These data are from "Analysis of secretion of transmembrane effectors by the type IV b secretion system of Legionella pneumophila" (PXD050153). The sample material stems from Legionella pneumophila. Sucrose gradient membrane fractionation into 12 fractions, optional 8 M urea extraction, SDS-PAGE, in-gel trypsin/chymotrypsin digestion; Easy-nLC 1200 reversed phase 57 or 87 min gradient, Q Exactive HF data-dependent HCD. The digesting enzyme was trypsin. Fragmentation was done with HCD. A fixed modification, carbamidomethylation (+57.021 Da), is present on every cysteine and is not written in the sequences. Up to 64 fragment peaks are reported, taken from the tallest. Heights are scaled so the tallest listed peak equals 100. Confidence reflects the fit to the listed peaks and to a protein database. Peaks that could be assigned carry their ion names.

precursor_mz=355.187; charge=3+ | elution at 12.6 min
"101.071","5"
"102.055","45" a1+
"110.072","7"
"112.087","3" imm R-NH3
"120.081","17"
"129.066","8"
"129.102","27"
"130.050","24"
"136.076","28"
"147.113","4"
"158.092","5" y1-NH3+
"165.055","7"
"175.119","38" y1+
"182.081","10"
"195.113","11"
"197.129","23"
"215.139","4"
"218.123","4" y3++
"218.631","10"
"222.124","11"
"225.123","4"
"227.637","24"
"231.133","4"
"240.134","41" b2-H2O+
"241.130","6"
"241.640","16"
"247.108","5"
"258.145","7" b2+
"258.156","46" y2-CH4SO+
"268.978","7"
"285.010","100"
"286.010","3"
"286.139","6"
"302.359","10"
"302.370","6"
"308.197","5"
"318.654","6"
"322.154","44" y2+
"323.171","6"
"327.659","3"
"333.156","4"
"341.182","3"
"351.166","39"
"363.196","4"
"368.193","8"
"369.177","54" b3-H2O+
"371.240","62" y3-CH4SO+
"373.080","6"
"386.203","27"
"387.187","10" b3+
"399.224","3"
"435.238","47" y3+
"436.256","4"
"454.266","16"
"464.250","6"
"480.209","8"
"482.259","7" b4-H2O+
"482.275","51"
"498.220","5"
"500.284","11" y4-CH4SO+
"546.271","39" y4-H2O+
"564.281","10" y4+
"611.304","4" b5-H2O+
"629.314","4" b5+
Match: EKEIELM(ox)R
Conf.: 0.99
Alternative assignments: nothing close
Modified residues: oxidation on M7
Molecular formula: C44H78N12O16S
Matched intensity: 45%
Cleavages seen: 6 of 7
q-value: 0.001
Precursor neutral mass: 1062.539 Da
Stretches of unproven order: E1-K2